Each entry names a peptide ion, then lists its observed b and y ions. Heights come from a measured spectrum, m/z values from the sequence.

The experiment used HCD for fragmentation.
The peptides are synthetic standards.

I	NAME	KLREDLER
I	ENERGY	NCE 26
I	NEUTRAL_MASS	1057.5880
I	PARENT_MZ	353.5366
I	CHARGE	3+
[175.119 50] = y1 | [304.162 40] = y2 | [321.682 10] = b5^2 | [409.212 90] = y6^2 | [417.246 80] = y3 | [465.754 1000] = y7^2 | [532.273 20] = y4 | [661.315 20] = y5
END

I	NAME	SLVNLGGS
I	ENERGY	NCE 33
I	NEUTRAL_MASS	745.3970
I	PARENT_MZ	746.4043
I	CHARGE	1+
[163.071 60] = y2 | [201.123 1000] = b2 | [220.093 60] = y3 | [300.192 510] = b3 | [333.177 200] = y4 | [414.235 530] = b4 | [447.220 90] = y5 | [527.319 420] = b5
[546.288 60] = y6 | [584.340 50] = b6
END

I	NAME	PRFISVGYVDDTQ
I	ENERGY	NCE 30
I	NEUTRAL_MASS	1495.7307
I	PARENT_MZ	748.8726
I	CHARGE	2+
[147.076 1000] = y1 | [248.124 570] = y2 | [254.161 100] = b2 | [363.151 50] = y3 | [401.230 50] = b3 | [460.753 60] = b8^2 | [478.178 80] = y4 | [510.287 50] = b9^2
[514.314 230] = b4 | [567.801 60] = b10^2 | [577.246 80] = y5 | [601.346 130] = b5 | [625.314 170] = b11^2 | [675.838 110] = b12^2 | [700.414 350] = b6 | [757.436 280] = b7
[797.331 30] = y7 | [920.499 520] = b8 | [983.432 20] = y9 | [1019.567 400] = b9 | [1134.594 230] = b10 | [1249.621 400] = b11 | [1350.669 160] = b12
END

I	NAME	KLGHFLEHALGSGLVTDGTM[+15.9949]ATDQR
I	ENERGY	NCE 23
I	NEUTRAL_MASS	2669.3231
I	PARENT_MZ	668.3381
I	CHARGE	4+
[175.119 182] = y1 | [303.178 364] = y2 | [369.166 182] = y6^2 | [418.204 182] = y3 | [517.283 182] = b9^2 | [519.252 273] = y4 | [554.310 182] = b16^3 | [556.238 182] = y10^2
[590.289 545] = y5 | [645.343 91] = b19^3 | [662.314 455] = y12^2 | [674.362 273] = b13^2 | [730.904 1000] = b14^2 | [737.325 364] = y6 | [780.438 909] = b15^2 | [830.962 182] = b16^2
[888.476 273] = b17^2 | [895.394 91] = y8 | [916.986 273] = b18^2 | [967.510 91] = b19^2
END

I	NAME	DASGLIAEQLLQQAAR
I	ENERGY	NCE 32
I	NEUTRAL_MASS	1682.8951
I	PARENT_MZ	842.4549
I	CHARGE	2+
[175.119 110] = y1 | [187.071 70] = b2 | [246.156 120] = y2 | [274.103 30] = b3 | [317.193 140] = y3 | [331.125 230] = b4 | [444.209 500] = b5 | [445.252 180] = y4
[557.293 120] = b6 | [573.310 320] = y5 | [628.330 60] = b7 | [686.394 330] = y6 | [757.373 30] = b8 | [799.478 230] = y7 | [885.431 40] = b9 | [927.537 310] = y8
[998.515 40] = b10 | [1056.580 420] = y9 | [1111.599 30] = b11 | [1127.617 1000] = y10 | [1240.701 430] = y11 | [1353.785 30] = y12 | [1410.806 30] = y13
END

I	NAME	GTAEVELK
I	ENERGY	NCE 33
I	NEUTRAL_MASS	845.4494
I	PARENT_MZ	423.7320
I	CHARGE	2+
[147.113 550] = y1 | [159.076 430] = b2 | [230.114 40] = b3 | [260.197 960] = y2 | [344.697 10] = y6^2 | [359.156 40] = b4 | [389.239 330] = y3 | [488.308 750] = y4
[617.350 670] = y5 | [688.388 1000] = y6
END

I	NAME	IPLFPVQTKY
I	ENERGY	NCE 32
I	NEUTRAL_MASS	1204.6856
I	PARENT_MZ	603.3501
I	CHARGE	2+
[182.081 80] = y1 | [211.144 930] = b2 | [310.176 110] = y2 | [324.228 140] = b3 | [368.205 80] = y6^2 | [411.224 90] = y3 | [441.740 80] = y7^2 | [471.297 140] = b4
[539.282 100] = y4 | [546.808 570] = y9^2 | [638.351 60] = y5 | [667.418 40] = b6 | [735.404 1000] = y6 | [795.476 40] = b7 | [882.472 750] = y7 | [896.524 20] = b8
[995.556 260] = y8 | [1092.609 170] = y9
END

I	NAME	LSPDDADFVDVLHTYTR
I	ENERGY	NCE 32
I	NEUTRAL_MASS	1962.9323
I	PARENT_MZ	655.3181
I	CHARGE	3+
[175.119 96] = y1 | [201.123 356] = b2 | [276.167 69] = y2 | [339.172 315] = y5^2 | [395.714 110] = y6^2 | [439.230 206] = y3 | [445.248 151] = y7^2 | [502.762 137] = y8^2
[540.278 671] = y4 | [552.296 178] = y9^2 | [599.267 14] = b6 | [625.830 315] = y10^2 | [677.337 1000] = y5 | [683.344 301] = y11^2 | [718.862 260] = y12^2 | [776.376 397] = y13^2
[790.421 534] = y6 | [833.889 589] = y14^2 | [882.415 329] = y15^2 | [889.489 260] = y7 | [925.931 41] = y16^2 | [1004.516 658] = y8 | [1103.584 315] = y9 | [1250.653 164] = y10
[1365.680 110] = y11 | [1436.717 14] = y12 | [1666.771 14] = y14
END

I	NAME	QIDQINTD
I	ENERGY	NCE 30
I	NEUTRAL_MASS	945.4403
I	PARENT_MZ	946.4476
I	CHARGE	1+
[235.092 50] = y2 | [242.150 290] = b2 | [349.135 90] = y3 | [357.177 1000] = b3 | [462.219 30] = y4 | [485.235 680] = b4 | [590.278 20] = y5 | [598.320 220] = b5
[712.362 40] = b6 | [813.410 20] = b7
END

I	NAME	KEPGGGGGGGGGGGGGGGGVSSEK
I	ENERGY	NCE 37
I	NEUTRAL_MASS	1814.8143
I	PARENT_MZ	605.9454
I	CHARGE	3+
[147.113 190] = y1 | [258.145 230] = b2 | [275.148 20] = y5^2 | [276.155 130] = y2 | [292.145 30] = b7^2 | [320.656 90] = b8^2 | [332.169 50] = y7^2 | [349.167 180] = b9^2
[360.680 50] = y8^2 | [363.187 340] = y3 | [377.678 260] = b10^2 | [389.190 40] = y9^2 | [406.188 300] = b11^2 | [417.701 40] = y10^2 | [434.699 270] = b12^2 | [446.212 30] = y11^2
[450.219 1000] = y4 | [463.210 210] = b13^2 | [469.241 30] = b5 | [474.723 20] = y12^2 | [491.720 120] = b14^2 | [520.231 70] = b15^2 | [526.262 40] = b6 | [548.742 40] = b16^2
[549.288 160] = y5 | [577.253 30] = b17^2 | [583.283 70] = b7 | [605.763 20] = b18^2 | [606.309 400] = y6 | [634.274 20] = b19^2 | [640.305 90] = b8 | [663.331 500] = y7
[697.326 130] = b9 | [720.352 640] = y8 | [754.348 150] = b10 | [770.840 100] = b22^2 | [777.374 610] = y9 | [779.846 70] = y22^2 | [811.369 150] = b11 | [834.395 460] = y10
[868.391 110] = b12 | [891.417 300] = y11 | [925.412 100] = b13 | [948.438 150] = y12 | [982.434 60] = b14 | [1005.460 60] = y13 | [1039.455 30] = b15 | [1062.481 30] = y14
[1119.503 20] = y15 | [1210.520 10] = b18 | [1267.541 20] = b19
END

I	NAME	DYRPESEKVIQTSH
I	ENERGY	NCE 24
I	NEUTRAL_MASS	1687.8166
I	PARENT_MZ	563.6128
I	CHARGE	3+
[156.077 1000] = y1 | [243.109 182] = y2 | [293.153 61] = y5^2 | [342.687 151] = y6^2 | [344.156 182] = y3 | [406.735 242] = y7^2 | [435.199 151] = b3 | [471.256 30] = y8^2
[472.215 333] = y4 | [503.235 151] = b8^2 | [514.772 273] = y9^2 | [552.770 818] = b9^2 | [585.299 848] = y5 | [609.312 242] = b10^2 | [627.820 121] = y11^2 | [661.294 212] = b5
[673.341 61] = b11^2 | [684.367 485] = y6 | [723.865 61] = b12^2 | [748.326 91] = b6 | [767.381 364] = b13^2 | [812.462 30] = y7 | [877.369 575] = b7 | [1005.464 182] = b8
END

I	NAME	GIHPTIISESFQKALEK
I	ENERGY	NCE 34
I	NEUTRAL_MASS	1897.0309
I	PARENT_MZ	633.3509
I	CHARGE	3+
[147.113 800] = y1 | [171.113 260] = b2 | [308.172 1000] = b3 | [389.239 180] = y3 | [410.240 40] = b8^2 | [432.253 70] = y7^2 | [460.277 320] = y4 | [475.769 190] = y8^2
[506.272 90] = b5 | [518.277 40] = b10^2 | [540.290 40] = y9^2 | [583.806 150] = y10^2 | [588.372 290] = y5 | [619.356 360] = b6 | [640.348 110] = y11^2 | [696.890 100] = y12^2
[716.430 220] = y6 | [732.440 220] = b7 | [747.414 80] = y13^2 | [795.940 490] = y14^2 | [863.499 180] = y7 | [864.470 90] = y15^2 | [948.515 90] = b9 | [950.531 320] = y8
[1035.547 90] = b10 | [1079.573 140] = y9 | [1166.605 370] = y10 | [1279.689 160] = y11
END

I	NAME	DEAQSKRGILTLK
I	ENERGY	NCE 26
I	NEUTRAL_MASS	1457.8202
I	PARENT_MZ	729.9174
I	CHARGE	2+
[147.113 385] = y1 | [245.077 333] = b2 | [260.197 385] = y2 | [316.114 154] = b3 | [322.721 26] = y6^2 | [361.245 436] = y3 | [444.173 51] = b4 | [474.329 179] = y4
[508.335 51] = y9^2 | [531.205 51] = b5 | [549.799 103] = b10^2 | [572.364 154] = y10^2 | [600.323 359] = b11^2 | [607.883 1000] = y11^2 | [644.434 77] = y6 | [656.865 897] = b12^2
[672.404 1000] = y12^2 | [800.535 103] = y7 | [815.401 77] = b7 | [928.630 51] = y8 | [985.506 179] = b9 | [1015.662 154] = y9 | [1098.590 308] = b10 | [1143.721 51] = y10
[1199.638 77] = b11 | [1312.722 179] = b12
END